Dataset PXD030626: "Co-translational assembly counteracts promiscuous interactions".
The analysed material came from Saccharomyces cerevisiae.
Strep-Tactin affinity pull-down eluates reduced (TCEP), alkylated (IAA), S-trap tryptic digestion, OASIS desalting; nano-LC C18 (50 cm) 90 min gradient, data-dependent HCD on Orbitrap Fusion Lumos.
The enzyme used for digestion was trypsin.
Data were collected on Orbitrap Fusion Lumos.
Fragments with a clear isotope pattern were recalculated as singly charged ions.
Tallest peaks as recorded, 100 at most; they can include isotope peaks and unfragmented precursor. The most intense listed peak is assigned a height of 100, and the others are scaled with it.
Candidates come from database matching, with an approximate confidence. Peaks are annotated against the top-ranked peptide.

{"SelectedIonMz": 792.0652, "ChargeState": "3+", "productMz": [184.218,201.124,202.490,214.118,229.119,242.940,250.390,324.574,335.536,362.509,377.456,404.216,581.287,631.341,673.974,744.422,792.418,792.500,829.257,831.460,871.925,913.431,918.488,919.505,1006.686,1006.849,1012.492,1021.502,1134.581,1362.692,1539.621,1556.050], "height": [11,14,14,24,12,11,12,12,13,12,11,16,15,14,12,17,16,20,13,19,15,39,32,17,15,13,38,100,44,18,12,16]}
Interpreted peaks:
- 201.12: y2-NH3
- 214.12: b2
- 229.12: int(VE)
- 404.22: y4
- 581.29: b6-NH3
- 631.34: y6
- 744.42: y7
- 831.46: y8
- 913.43: b9
- 918.49: y9
- 1012.49: b10
- 1021.50: y10
- 1134.58: y11
- 1362.69: y13
ID: VNAEALEDAVVEICSSLQVDAAK - 90%
Modifications: none; Molecular formula: C100H168N26O38S; Theoretical neutral mass: 2373.1734 Da; Intensity explained: 62%; Protein match: Putative glucokinase-2 (EMI2, Q04409); Position in protein: 9-31; Organism: Saccharomyces cerevisiae; Precursor neutral mass: 2373.174 Da; Residues the ladder does not order: V1-N2, A3-A9, V11-E12, Q18-V19, D20-K23